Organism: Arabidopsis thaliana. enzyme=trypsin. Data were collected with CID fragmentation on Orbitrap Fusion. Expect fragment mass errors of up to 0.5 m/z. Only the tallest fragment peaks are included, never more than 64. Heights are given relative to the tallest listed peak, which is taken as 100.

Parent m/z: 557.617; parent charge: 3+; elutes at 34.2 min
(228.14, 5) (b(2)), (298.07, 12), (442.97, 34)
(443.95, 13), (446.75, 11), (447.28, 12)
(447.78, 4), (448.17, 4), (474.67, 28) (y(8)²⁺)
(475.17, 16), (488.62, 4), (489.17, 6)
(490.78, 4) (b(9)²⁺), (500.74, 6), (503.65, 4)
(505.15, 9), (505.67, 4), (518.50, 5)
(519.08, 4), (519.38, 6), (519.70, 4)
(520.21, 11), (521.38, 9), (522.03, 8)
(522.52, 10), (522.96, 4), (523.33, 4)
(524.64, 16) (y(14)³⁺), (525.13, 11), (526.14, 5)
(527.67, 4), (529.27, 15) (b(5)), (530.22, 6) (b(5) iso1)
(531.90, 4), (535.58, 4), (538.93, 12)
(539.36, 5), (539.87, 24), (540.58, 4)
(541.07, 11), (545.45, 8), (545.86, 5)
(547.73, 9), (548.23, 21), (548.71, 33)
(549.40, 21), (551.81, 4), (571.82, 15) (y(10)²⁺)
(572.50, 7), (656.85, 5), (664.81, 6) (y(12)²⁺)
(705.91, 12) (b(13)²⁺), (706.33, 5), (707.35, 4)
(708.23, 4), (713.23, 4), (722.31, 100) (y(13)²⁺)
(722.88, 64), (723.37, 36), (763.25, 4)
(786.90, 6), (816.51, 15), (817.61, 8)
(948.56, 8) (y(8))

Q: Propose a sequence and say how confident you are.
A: VKDADGHPC(cam)FALVNK
Conf.: secure

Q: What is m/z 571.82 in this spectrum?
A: The peak at m/z 571.82 comes from y(10)²⁺, that is, the last 10 residues (GHPCFALVNK), charge 2+.